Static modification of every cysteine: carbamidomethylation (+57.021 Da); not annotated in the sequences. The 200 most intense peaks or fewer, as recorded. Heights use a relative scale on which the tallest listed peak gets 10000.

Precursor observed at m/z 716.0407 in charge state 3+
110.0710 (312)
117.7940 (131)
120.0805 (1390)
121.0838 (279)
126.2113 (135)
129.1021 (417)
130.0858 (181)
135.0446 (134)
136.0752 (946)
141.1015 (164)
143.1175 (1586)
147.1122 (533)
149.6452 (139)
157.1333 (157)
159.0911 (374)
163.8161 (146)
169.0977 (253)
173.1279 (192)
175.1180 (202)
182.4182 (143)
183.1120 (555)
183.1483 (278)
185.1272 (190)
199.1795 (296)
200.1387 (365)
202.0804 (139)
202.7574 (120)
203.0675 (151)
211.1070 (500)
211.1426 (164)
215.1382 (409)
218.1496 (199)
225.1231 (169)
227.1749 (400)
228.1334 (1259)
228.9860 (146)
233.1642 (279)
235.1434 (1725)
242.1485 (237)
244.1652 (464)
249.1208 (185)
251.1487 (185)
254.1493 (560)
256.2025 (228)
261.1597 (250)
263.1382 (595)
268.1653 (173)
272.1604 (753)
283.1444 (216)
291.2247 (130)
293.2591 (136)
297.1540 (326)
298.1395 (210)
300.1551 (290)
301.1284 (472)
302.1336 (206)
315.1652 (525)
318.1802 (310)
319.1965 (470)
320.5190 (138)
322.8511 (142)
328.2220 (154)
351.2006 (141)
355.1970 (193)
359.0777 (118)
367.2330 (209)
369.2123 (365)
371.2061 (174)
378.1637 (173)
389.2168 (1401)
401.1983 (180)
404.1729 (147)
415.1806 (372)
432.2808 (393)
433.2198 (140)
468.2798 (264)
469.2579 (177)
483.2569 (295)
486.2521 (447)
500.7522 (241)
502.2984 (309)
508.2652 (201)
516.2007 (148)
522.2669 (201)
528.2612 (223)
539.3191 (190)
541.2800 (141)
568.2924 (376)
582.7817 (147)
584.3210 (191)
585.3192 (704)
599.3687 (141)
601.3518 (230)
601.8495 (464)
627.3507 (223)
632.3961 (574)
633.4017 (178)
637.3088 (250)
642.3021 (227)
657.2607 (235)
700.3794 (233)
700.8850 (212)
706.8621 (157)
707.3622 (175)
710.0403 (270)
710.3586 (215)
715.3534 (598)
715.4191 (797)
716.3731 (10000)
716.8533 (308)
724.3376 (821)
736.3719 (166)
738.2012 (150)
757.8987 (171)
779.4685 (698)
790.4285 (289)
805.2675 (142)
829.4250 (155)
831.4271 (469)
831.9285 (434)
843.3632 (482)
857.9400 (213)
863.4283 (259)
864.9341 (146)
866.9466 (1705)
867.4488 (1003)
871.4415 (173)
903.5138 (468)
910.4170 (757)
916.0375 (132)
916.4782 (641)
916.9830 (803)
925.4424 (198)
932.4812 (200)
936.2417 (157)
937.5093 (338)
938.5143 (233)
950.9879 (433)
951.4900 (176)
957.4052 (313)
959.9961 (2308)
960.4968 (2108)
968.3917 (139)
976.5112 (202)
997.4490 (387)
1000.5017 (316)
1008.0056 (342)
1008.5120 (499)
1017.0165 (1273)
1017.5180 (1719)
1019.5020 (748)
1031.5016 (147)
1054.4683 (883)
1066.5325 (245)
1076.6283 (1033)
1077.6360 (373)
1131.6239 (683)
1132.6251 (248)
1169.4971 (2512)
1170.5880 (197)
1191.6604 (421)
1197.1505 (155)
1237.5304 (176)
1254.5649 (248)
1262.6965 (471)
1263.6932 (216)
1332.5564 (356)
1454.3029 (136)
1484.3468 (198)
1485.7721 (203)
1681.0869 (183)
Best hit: INSVAFDHADPSIFTVLTAK
Confidence: very high, 99%
Also possible: none close
Modifications: none | Molecular formula: C98H152N24O30 | Calculated mass: 2145.1106 Da | Matched intensity: 35% | Protein's organism: Homo sapiens | Neutral mass: 2145.100 Da | Order not fixed by the main ion series: P11-S12, T15-V16
Ions assigned: immonium H 110.0710 | immonium F 120.0805 | immonium F 13C 121.0838 | y_1-H2O 129.1021 | y_1-NH3 130.0858 | y_1 147.1122 | a_2 200.1387 | b_2-NH3 211.1070 | y_2 218.1496 | b_2 228.1334 | b_3-H2O 297.1540 | b_3-NH3 298.1395 | b_3 315.1652 | internal VAF 318.1802 | y_3 319.1965 | y_4 432.2808 | y_6 632.3961 | y_6 13C 633.4017 | y_13++ 700.3794 | y_13++ 13C 700.8850 | p-H2O+++ 710.0403 | y_14++ 757.8987 | y_7 779.4685 | y_15++ 831.4271 | y_15++ 13C 831.9285 | y_16-H2O++ 857.9400 | y_16++ 866.9466 | y_16++ 13C 867.4488 | y_17++ 916.4782 | y_17++ 13C 916.9830 | y_18-H2O++ 950.9879 | y_18-H2O++ 13C 951.4900 | y_18++ 959.9961 | y_18++ 13C 960.4968 | b_19++ 1000.5017 | y_19-H2O++ 1008.0056 | y_19-NH3++ 1008.5120 | y_19++ 1017.0165 | y_19++ 13C 1017.5180 | y_10 1076.6283 | y_10 13C 1077.6360 | y_11 1191.6604 | b_12 1254.5649 | y_12 1262.6965 | y_12 13C 1263.6932

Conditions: The specimen is from Homo sapiens. Recorded for this sample: clinical group: histologically normal; time: adult; material: liver; extract: basic reversed-phase peptide fractionation; method: basic reversed-phase fractionation, LTQ Orbitrap Velos; fraction: 16. Fragmentation technique: HCD.